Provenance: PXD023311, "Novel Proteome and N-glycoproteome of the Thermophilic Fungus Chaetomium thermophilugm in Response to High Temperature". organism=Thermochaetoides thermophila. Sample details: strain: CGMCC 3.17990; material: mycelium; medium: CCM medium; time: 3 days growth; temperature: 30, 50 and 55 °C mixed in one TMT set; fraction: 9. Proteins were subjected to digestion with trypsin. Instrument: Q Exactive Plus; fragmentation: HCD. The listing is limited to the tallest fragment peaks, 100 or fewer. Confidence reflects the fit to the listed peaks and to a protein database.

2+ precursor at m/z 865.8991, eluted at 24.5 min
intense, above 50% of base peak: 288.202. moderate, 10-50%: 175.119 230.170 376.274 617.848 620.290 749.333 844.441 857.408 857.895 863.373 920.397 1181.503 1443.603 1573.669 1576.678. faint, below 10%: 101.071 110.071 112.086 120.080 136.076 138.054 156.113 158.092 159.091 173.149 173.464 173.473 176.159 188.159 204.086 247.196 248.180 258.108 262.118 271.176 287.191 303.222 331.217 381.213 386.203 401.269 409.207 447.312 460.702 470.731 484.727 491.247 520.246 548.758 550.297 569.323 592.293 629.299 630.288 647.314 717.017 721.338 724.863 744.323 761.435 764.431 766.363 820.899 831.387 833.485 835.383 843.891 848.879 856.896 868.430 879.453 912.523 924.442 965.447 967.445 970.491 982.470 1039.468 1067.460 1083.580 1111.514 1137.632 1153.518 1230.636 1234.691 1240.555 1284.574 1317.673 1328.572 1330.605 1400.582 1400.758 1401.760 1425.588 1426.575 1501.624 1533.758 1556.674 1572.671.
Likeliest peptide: [TMT6plex]-TC[Carbamidomethyl]EENGFNFDLR [99%]
Mods: a TMT 6/10/11-plex tag on the N-terminus and carbamidomethylation on C2 | Calculated monoisotopic mass: 1729.7933 Da | Error: -5.6 ppm | Matched intensity: 57% | Backbone bonds with an ion: 11 of 11 | Protein match: Methylenetetrahydrofolate dehydrogenase [NAD(+)] (CTHT_0009210, G0S093) | Position in protein: 68-79 | Protein's organism: Chaetomium thermophilum | Neutral mass: 1729.784 Da | Stretches of unproven order: none
Annotation:
immonium R-NH3: 112.086
immonium F: 120.080
y1-NH3: 158.092
y1: 175.119
cleaved tag: 230.170
FN internal: 262.118
y2-NH3: 271.176
y2: 288.202
a1: 303.222
b1: 331.217
y3-NH3: 386.203
b2: 491.247
y4: 550.297
a3: 592.293
b3: 620.290
y5-NH3: 647.314
a4: 721.338
b4: 749.333
a5: 835.383
precursor-H2O^2: 856.896
b5: 863.373
y7: 868.430
b6: 920.397
y8-NH3: 965.447
y8: 982.470
a7: 1039.468
b7: 1067.460
y9: 1111.514
a8: 1153.518
b8: 1181.503
y10: 1240.555
b9: 1328.572
y11: 1400.582
b10-H2O: 1425.588
b10-NH3: 1426.575
b10: 1443.603
b11: 1556.674